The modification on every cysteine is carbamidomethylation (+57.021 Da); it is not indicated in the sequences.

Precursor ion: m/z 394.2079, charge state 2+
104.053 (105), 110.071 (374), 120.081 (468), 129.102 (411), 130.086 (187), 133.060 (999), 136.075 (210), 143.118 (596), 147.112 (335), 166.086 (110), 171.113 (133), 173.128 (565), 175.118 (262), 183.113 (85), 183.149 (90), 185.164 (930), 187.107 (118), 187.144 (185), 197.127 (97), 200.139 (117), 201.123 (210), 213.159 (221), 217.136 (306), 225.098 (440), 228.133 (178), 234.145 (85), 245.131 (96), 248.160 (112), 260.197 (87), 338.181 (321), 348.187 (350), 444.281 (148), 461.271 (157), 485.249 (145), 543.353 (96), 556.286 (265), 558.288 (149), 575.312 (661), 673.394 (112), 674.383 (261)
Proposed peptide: SHIFAVN
Chance of being right: 95%
Other possibilities: none
Modifications: none; Molecular formula: C36H54N10O10; Theoretical neutral mass: 786.4024 Da; Share of listed intensity explained: 28%; Cleavages seen: 5 of 6; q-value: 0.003; Specificity: one end was not made by the enzyme; Stretches of unproven order: S1-H2
Peak labels:
133.060 → y1+
225.098 → b2+
338.181 → b3+
485.249 → b4+
556.286 → b5+
110.071 → imm. H
120.081 → imm. F

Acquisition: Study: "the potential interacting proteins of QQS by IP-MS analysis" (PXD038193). Organism: Arabidopsis thaliana. The study looks for proteins that interact with QQS in Arabidopsis anthers at flower stages 12-15. Anthers from plants overexpressing tagged QQS (35S:QQS-Flag or 35S:QQS-GFP) and from wild type were immunoprecipitated with anti-FLAG or anti-GFP and analysed by MS. Wild type serves as the background control for each tag. Sample details: material: anthers; time: flower stage 12-15; genotype: wild type; extract: anti-FLAG immunoprecipitation. Enzyme: trypsin. The instrument was LTQ, and the fragmentation method was HCD.